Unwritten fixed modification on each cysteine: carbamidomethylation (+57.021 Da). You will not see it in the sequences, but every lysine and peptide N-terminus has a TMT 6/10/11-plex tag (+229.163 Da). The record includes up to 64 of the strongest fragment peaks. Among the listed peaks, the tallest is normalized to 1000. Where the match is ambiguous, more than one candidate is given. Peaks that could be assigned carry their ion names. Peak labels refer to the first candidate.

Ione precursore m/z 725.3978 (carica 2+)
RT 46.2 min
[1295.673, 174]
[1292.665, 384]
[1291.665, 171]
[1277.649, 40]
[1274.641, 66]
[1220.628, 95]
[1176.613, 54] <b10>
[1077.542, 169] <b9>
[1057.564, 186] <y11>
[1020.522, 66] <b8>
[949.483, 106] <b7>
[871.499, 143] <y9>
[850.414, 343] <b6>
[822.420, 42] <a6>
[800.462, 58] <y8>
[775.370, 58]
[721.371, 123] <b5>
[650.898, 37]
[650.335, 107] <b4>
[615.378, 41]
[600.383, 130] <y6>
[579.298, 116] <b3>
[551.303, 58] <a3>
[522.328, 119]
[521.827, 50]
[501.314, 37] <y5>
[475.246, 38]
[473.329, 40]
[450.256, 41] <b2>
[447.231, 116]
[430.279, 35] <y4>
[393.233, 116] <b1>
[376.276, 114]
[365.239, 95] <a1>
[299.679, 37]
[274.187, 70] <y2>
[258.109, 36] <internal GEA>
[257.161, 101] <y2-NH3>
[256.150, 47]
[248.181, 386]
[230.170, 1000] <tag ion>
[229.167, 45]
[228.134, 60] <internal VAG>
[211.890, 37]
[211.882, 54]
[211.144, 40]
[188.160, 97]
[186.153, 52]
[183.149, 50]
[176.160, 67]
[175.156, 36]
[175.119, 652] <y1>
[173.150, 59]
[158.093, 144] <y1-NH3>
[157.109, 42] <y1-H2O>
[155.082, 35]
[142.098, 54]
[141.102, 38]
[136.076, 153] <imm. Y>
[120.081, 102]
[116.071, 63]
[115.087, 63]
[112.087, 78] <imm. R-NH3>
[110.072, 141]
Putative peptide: YGEAAEVAGVVR [almost certain, 99%]
Monoisotopic mass: 1448.7826 Da
Mass error: -1.1 ppm
Bond coverage: 11 of 11
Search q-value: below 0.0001
Neutral mass: 1448.781 Da

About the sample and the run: Material from Synechococcus elongatus PCC 7942 = FACHB-805 was analysed. Protein pellets digested with trypsin in ammonium bicarbonate/trifluoroethanol after TCEP/iodoacetamide; C18 StageTip cleanup; TMT labelling, pooled, SepPak cleanup; nanoLC C18 125 min gradient; Q Exactive HF-X, top-10 HCD. Experimental condition: strain: PCC 7942. Enzyme: trypsin.